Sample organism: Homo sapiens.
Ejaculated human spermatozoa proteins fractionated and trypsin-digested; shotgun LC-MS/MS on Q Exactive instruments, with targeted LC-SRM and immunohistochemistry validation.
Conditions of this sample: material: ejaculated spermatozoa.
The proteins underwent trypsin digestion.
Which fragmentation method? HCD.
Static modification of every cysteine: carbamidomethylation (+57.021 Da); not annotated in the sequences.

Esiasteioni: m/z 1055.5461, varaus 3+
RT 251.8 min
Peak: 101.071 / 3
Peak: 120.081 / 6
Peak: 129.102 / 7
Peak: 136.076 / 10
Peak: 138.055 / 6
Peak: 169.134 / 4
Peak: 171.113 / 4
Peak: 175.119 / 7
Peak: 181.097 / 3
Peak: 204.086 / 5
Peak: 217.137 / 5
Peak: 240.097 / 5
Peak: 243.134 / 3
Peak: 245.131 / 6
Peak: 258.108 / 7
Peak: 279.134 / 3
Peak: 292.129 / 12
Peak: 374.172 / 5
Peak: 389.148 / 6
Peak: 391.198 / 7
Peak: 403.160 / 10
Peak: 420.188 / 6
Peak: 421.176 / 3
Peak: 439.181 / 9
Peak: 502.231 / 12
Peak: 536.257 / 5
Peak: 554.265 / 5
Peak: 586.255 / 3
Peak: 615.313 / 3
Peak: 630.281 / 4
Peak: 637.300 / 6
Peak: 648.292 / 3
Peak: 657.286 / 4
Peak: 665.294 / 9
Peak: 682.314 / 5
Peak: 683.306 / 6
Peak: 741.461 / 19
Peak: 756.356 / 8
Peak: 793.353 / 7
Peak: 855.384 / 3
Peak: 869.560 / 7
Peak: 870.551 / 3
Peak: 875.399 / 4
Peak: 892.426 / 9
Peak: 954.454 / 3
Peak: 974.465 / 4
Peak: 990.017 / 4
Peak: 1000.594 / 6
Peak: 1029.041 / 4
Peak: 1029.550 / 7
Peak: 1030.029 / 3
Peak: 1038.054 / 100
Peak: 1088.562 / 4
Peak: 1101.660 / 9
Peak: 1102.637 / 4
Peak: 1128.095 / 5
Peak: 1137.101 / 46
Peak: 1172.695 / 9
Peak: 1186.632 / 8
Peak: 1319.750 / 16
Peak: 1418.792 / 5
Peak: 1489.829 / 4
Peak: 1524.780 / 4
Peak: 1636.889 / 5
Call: LMEQYQVPTPPEDFAVFATMKPSIVAVR (99%)
Mass error: +2.5 ppm
Intensity explained: 75%
Protein's organism: Homo sapiens
Matched peaks:
175.119,y1
741.461,y7
869.560,y8
1000.594,y9
1101.660,y10
1172.695,y11
1319.750,y12
1038.054,y19^2+
1088.562,y20^2+
1137.101,y21^2+
1186.632,y22^2+
245.131,b2
374.172,b3
502.231,b4
665.294,b5
793.353,b6
892.426,b7
1029.041,y19-H2O^2+
1029.550,y19-NH3^2+
1128.095,y21-H2O^2+
875.399,b7-NH3
217.137,a2
637.300,a5
171.113,int(AV)
240.097,int(EQ-H2O)
258.108,int(EQ)
292.129,int(QY)
389.148,int(MEQ)
391.198,int(YQV)
420.188,int(QYQ)
439.181,int(PPED)
657.286,int(PPEDFA)
101.071,imm. Q
120.081,imm. F
136.076,imm. Y